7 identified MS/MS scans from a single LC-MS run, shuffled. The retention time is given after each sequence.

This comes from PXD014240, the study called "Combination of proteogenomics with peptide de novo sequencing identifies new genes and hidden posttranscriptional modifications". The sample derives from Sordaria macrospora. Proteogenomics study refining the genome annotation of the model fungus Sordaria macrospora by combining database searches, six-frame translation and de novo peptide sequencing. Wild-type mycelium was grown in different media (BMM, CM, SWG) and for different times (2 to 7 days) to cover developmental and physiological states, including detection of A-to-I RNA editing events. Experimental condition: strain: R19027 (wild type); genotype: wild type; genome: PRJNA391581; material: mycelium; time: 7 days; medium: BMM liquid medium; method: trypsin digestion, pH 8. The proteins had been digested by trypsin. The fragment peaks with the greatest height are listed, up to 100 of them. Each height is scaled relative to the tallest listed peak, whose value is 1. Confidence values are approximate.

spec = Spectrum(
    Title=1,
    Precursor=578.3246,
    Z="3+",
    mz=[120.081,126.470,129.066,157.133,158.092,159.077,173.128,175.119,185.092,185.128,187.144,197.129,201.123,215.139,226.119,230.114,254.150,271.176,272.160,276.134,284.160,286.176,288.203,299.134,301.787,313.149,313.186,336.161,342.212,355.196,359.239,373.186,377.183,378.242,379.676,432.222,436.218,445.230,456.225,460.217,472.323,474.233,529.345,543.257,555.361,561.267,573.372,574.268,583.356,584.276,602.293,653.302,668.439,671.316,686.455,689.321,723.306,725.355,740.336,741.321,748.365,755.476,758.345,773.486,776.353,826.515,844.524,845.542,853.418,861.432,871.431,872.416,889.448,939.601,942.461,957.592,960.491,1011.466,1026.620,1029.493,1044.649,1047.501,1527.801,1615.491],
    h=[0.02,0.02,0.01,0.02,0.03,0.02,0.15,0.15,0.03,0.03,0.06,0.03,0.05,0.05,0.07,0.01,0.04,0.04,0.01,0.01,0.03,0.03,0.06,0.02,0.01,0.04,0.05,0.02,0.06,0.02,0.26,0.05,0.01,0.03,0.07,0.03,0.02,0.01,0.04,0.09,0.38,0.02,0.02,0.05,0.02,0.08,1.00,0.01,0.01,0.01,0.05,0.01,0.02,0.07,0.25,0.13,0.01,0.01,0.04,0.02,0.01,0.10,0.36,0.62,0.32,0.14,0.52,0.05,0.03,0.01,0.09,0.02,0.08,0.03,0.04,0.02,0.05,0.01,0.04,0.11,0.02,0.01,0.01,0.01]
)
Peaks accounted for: {"y1+": 175.119, "y2+": 288.203, "y3+": 359.239, "y4+": 472.323, "y5+": 573.372, "y6+": 686.455, "y7+": 773.486, "y8+": 844.524, "y9+": 957.592, "y10+": 1044.649, "b2+": 185.092, "b3+": 313.149, "b4+": 460.217, "b5+": 561.267, "b6+": 689.321, "b7+": 776.353, "b8+": 889.448, "b9+": 960.491, "b10+": 1047.501, "y1-NH3+": 158.092, "y2-NH3+": 271.176, "y3-NH3+": 342.212, "y5-H2O+": 555.361, "y6-H2O+": 668.439, "y7-H2O+": 755.476, "y7-H2O++": 378.242, "y8-H2O+": 826.515, "y9-H2O+": 939.601, "y10-H2O+": 1026.620, "b5-H2O+": 543.257, "b6-H2O+": 671.316, "b7-H2O+": 758.345, "b8-H2O+": 871.431, "b8-NH3+": 872.416, "b9-H2O+": 942.461, "b10-H2O+": 1029.493, "a4+": 432.222, "a7+": 748.365, "int(LA-CO)": 157.133, "int(AS)": 159.077, "int(SL-CO)": 173.128, "int(LA)": 185.128, "int(LT-CO)": 187.144, "int(LT-H2O)": 197.129, "int(SL)": 201.123, "int(LT)": 215.139, "int(PQ)": 226.119, "int(TQ)": 230.114, "int(SLA-H2O)": 254.150, "int(SLA)": 272.160, "int(QF)": 276.134, "int(TIA)": 286.176, "int(PQF)": 373.186, "int(QFT)": 377.183, "int(PQFT)": 474.233, "int(PQFTQ)": 602.293, "imm F": 120.081}
Putative peptide: SPQFTQSLASLTIALR
Match confidence: very high, 99%
Close rivals: nothing close
tR = 83.0 min

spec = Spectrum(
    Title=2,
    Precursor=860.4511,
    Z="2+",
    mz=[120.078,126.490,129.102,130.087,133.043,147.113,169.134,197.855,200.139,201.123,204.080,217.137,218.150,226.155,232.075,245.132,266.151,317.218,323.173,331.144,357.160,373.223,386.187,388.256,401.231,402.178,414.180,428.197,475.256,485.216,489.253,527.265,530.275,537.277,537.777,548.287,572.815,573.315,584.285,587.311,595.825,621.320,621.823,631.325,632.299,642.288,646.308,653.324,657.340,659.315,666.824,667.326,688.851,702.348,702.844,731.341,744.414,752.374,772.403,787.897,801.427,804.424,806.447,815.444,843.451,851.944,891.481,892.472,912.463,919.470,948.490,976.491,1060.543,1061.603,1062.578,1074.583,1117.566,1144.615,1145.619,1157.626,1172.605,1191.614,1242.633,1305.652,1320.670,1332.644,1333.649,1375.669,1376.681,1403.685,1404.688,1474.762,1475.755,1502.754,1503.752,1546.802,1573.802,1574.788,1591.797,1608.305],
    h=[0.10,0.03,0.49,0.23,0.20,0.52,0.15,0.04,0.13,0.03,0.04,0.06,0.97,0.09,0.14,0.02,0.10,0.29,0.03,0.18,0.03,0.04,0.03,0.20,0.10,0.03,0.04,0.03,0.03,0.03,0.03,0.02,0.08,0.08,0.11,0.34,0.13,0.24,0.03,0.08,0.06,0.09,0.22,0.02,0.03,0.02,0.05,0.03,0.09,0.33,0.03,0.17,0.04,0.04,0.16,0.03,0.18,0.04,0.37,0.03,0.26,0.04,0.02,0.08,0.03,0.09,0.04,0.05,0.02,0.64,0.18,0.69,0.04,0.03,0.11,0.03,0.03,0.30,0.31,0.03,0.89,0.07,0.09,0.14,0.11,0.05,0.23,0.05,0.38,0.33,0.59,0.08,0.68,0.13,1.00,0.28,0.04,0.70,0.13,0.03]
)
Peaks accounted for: {"y1+": 147.113, "y2+": 218.150, "y3+": 317.218, "y4+": 388.256, "y5+": 548.287, "y7+": 744.414, "y8+": 801.427, "y9+": 948.490, "y11++": 595.825, "y13+": 1475.755, "b2+": 245.132, "b3+": 401.231, "b4+": 530.275, "b5+": 659.315, "b6+": 772.403, "b7+": 919.470, "b8+": 976.491, "b9++": 537.277, "b10+": 1172.605, "b11+": 1332.644, "b11++": 666.824, "b12+": 1403.685, "b12++": 702.348, "b13+": 1502.754, "b14+": 1573.802, "y1-H2O+": 129.102, "y1-NH3+": 130.087, "y2-H2O+": 200.139, "y2-NH3+": 201.123, "y11-NH3++": 587.311, "b5-NH3+": 642.288, "a2+": 217.137, "a5+": 631.325, "a7+": 891.481, "a10+": 1144.615, "a13+": 1474.762, "precursor-NH3++": 851.944, "int(C(cam)A-CO)": 204.080, "int(C(cam)A)": 232.075, "int(VC(cam)A)": 331.144, "int(PVC(cam))": 357.160, "int(C(cam)AVA)": 402.178, "int(GPVC(cam))": 414.180, "int(PVC(cam)A)": 428.197, "int(PVC(cam)AV)": 527.265, "imm F": 120.078, "imm C(cam)": 133.043, "a10+ 13C": 1145.619}
Putative peptide: IMREEIFGPVC(cam)AVAK
Match confidence: very high, 99%
Close rivals: nothing close
tR = 50.4 min

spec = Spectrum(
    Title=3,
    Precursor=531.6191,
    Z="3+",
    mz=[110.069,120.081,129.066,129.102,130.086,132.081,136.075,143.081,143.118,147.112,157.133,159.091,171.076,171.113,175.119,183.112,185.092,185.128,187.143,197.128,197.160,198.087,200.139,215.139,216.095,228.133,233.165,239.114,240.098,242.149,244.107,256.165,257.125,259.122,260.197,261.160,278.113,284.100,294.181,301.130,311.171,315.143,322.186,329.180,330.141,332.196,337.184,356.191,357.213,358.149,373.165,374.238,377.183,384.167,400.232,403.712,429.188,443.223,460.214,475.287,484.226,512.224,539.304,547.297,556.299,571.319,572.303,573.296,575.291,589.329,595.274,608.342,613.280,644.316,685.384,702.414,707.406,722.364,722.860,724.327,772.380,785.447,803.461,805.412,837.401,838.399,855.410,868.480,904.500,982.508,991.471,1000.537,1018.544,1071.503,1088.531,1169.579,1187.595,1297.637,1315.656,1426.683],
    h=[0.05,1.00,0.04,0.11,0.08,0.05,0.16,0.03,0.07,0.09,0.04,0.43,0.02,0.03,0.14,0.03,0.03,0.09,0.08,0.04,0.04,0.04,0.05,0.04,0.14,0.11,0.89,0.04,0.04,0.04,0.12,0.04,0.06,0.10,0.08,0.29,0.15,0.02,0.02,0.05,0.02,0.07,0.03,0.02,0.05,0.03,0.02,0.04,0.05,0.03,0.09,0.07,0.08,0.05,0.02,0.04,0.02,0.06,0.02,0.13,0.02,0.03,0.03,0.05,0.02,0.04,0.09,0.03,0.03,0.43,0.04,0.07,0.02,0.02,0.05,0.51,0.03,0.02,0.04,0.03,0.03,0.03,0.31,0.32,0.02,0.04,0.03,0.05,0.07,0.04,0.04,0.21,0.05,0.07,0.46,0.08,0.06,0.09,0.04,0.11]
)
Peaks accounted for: {"y1+": 147.112, "y2+": 260.197, "y3+": 374.238, "y4+": 475.287, "y5+": 589.329, "y6+": 702.414, "y7+": 803.461, "y8+": 904.500, "y9+": 1018.544, "b2+": 261.160, "b3+": 332.196, "b5+": 575.291, "y1-H2O+": 129.102, "y1-NH3+": 130.086, "y3-NH3+": 357.213, "y5-H2O+": 571.319, "y5-NH3+": 572.303, "y6-NH3+": 685.384, "y7-H2O+": 785.447, "y9-H2O+": 1000.537, "y10-NH3+": 1187.595, "b7-H2O+": 772.380, "a2+": 233.165, "a5+": 547.297, "int(AG)": 129.066, "int(LA-CO)": 157.133, "int(LA)": 185.128, "int(TL-CO)": 187.143, "int(TL-H2O)": 197.128, "int(LN-CO)": 200.139, "int(TL)": 215.139, "int(LN)": 228.133, "int(LAG)": 242.149, "int(GW)": 244.107, "int(WN)": 301.130, "int(TLN-H2O)": 311.171, "int(AGW)": 315.143, "int(TLN)": 329.180, "int(NTN)": 330.141, "int(GWN)": 358.149, "int(AGWN)": 429.188, "int(LNTN)": 443.223, "imm F": 120.081, "imm W": 159.091}
Putative peptide: FLAGWNTTLNTNLK
Match confidence: very high, 99%
Close rivals: nothing close
tR = 64.9 min

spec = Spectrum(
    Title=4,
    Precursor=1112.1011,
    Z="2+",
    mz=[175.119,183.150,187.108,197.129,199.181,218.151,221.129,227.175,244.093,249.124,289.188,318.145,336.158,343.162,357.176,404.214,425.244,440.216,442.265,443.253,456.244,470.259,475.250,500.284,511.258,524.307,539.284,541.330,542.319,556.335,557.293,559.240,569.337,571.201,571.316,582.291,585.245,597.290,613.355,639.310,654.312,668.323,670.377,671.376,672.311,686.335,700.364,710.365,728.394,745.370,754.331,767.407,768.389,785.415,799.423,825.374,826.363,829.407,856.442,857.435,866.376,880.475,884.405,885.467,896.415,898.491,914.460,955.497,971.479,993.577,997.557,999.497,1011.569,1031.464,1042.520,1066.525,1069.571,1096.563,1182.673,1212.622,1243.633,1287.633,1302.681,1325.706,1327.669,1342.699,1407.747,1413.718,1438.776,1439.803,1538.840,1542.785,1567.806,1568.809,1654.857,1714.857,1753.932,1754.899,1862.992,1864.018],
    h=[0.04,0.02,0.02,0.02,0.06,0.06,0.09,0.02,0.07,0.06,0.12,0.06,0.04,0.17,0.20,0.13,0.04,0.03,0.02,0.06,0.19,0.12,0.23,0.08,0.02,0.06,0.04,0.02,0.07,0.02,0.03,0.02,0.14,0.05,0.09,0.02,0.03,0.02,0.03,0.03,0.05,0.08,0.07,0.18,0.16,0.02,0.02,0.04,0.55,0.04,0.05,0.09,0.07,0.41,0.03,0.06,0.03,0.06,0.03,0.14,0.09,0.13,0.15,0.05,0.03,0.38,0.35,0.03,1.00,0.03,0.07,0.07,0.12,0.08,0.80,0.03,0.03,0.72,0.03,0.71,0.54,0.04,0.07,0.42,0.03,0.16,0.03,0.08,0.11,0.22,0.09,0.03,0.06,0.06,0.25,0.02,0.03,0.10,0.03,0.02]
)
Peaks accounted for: {"y2+": 218.151, "y3+": 289.188, "y4+": 404.214, "y5+": 475.250, "y7+": 671.376, "y8+": 728.394, "y9+": 857.435, "y10+": 914.460, "y11+": 971.479, "y12+": 1042.520, "y14+": 1212.622, "y15+": 1325.706, "y16+": 1438.776, "y18+": 1654.857, "y19+": 1753.932, "b2+": 227.175, "b5+": 470.259, "b6+": 569.337, "b8+": 785.415, "b9+": 898.491, "b10+": 1011.569, "y6-NH3+": 557.293, "b8-H2O+": 767.407, "b9-H2O+": 880.475, "b10-H2O+": 993.577, "a2+": 199.181, "a5+": 442.265, "int(VS)": 187.108, "int(PV)": 197.129, "int(DGA)": 244.093, "int(DGAV)": 343.162, "int(IDGA)": 357.176, "int(SELL)": 443.253}
Putative peptide: IIDGAVSELLVAAGGEGPVADAAK
Match confidence: very high, 99%
Close rivals: nothing close
tR = 86.1 min

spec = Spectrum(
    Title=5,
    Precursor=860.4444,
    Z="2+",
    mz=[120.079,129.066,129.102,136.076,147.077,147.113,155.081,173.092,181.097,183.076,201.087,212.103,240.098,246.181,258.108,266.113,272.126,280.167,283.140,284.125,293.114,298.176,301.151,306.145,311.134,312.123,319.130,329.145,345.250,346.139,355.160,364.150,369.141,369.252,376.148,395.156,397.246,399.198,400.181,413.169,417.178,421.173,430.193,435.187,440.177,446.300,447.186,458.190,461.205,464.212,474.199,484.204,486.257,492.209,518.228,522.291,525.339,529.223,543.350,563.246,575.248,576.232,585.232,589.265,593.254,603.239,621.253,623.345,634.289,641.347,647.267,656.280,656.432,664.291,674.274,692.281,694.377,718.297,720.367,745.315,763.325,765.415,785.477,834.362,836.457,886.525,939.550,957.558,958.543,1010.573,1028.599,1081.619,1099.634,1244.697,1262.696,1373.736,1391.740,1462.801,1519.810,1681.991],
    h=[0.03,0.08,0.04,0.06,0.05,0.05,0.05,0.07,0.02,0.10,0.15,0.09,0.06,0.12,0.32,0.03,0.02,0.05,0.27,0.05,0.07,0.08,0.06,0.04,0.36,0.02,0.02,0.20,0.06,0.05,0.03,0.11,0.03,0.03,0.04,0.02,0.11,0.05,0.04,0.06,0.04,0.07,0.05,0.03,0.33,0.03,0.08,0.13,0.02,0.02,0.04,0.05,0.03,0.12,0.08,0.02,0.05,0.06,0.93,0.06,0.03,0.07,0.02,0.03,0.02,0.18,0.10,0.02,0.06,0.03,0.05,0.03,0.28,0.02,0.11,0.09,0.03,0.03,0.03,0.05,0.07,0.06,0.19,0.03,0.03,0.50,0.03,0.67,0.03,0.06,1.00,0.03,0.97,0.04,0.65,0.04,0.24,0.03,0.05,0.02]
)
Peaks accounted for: {"y1+": 147.113, "y2+": 246.181, "y3+": 345.250, "y4+": 446.300, "y5+": 543.350, "y6+": 656.432, "y7+": 785.477, "y8+": 886.525, "y9+": 957.558, "y10+": 1028.599, "y11+": 1099.634, "y12+": 1262.696, "y13+": 1391.740, "y15+": 1519.810, "b2+": 201.087, "b3+": 258.108, "b4+": 329.145, "b5+": 458.190, "b6+": 621.253, "b7+": 692.281, "b8+": 763.325, "b9+": 834.362, "y1-H2O+": 129.102, "y5-H2O+": 525.339, "y9-H2O+": 939.550, "y11-H2O+": 1081.619, "y12-H2O+": 1244.697, "y12-NH3++": 623.345, "y13-H2O+": 1373.736, "b2-H2O+": 183.076, "b3-H2O+": 240.098, "b4-H2O+": 311.134, "b5-H2O+": 440.177, "b6-H2O+": 603.239, "b7-H2O+": 674.274, "b8-H2O+": 745.315, "a2+": 173.092, "a4+": 301.151, "a5+": 430.193, "a6+": 593.254, "a7+": 664.291, "int(AG)": 129.066, "int(PTV-H2O)": 280.167, "int(EY)": 293.114, "int(PTV)": 298.176, "int(YAA)": 306.145, "int(AEY-H2O)": 346.139, "int(AEY)": 364.150, "int(PTVV)": 397.246, "int(GAEY)": 421.173, "int(AEYA)": 435.187, "imm Y": 136.076}
Putative peptide: EAGAEYAAATELPTVVK
Match confidence: very high, 99%
Close rivals: nothing close
tR = 56.9 min

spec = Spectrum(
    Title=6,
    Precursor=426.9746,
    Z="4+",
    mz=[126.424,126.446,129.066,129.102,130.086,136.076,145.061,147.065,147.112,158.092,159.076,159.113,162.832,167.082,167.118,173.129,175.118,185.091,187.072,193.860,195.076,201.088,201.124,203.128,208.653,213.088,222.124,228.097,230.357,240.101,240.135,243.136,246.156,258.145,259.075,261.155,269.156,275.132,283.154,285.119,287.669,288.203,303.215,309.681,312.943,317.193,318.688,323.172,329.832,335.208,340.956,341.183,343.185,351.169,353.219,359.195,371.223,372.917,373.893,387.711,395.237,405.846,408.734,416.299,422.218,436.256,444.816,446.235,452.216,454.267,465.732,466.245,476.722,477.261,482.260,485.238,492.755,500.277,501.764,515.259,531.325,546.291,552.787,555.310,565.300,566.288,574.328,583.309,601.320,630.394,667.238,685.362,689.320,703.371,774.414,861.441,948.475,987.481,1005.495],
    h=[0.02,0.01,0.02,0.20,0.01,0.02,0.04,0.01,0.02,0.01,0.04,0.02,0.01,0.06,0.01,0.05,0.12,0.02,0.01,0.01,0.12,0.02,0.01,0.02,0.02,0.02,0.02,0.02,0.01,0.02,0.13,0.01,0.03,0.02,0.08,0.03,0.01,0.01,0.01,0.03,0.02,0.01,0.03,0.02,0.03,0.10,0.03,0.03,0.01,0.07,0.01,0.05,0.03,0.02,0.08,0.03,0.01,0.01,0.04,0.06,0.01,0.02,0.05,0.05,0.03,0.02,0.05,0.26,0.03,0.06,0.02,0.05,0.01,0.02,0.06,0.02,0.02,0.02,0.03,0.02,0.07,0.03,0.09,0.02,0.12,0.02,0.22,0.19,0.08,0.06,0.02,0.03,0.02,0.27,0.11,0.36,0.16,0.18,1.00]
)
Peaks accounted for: {"y1+": 175.118, "y2+": 246.156, "y3+": 317.193, "y4+": 446.235, "y5+": 574.328, "y5++": 287.669, "y6+": 703.371, "y7+": 774.414, "y7++": 387.711, "y8+": 861.441, "y9+": 948.475, "y10+": 1005.495, "y11++": 552.787, "b2+": 258.145, "b3+": 371.223, "b4+": 500.277, "b5+": 601.320, "b9++": 466.245, "b10++": 501.764, "b11++": 566.288, "y1-NH3+": 158.092, "y6-H2O+": 685.362, "y6-H2O++": 343.185, "y8-H2O++": 422.218, "y9-H2O++": 465.732, "y10-H2O+": 987.481, "b2-H2O+": 240.135, "b3-H2O+": 353.219, "b4-H2O+": 482.260, "b5-H2O+": 583.309, "b10-H2O++": 492.755, "int(GS)": 145.061, "int(SA)": 159.076, "int(TV-CO)": 173.129, "int(AE)": 201.088, "int(TV)": 201.124, "int(LE)": 243.136}
Putative peptide: EKLETVGSSAEKEAAR
Match confidence: very high, 99%
Close rivals: nothing close
tR = 10.7 min

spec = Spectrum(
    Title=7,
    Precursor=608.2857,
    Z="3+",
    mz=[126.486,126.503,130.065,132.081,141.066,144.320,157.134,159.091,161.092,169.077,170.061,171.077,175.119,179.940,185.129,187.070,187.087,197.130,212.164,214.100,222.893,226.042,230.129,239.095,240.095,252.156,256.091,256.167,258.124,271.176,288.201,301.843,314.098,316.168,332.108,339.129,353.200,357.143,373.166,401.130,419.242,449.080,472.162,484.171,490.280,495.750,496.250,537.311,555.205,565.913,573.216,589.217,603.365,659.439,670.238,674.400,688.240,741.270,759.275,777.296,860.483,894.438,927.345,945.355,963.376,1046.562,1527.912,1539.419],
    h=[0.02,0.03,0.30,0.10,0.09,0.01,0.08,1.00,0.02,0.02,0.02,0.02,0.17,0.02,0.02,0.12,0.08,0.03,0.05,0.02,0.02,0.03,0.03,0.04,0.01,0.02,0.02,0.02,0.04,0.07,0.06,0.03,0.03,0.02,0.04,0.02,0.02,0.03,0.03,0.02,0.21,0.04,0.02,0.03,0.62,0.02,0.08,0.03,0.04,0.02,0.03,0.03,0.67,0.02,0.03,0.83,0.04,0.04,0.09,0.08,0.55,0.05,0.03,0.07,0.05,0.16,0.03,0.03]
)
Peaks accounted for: {"y1+": 175.119, "y2+": 288.201, "y3+": 419.242, "y4+": 490.280, "y5+": 603.365, "y6+": 674.400, "y7+": 860.483, "y8+": 1046.562, "b2+": 187.070, "b8+": 777.296, "b9+": 963.376, "y2-NH3+": 271.176, "b3-H2O+": 256.091, "b4-H2O+": 357.143, "b5-H2O+": 472.162, "b7-H2O+": 688.240, "b8-H2O+": 759.275, "b9-H2O+": 945.355, "int(AL-CO)": 157.134, "int(AL)": 185.129, "int(AW-CO)": 230.129, "int(ALA)": 256.167, "int(AW)": 258.124, "int(TDD-H2O)": 314.098, "int(LAM)": 316.168, "int(TDD)": 332.108, "int(WW)": 373.166, "imm W": 159.091}
Putative peptide: ADSTDDTAWWALAMLR
Match confidence: very high, 99%
Close rivals: nothing close
tR = 101.8 min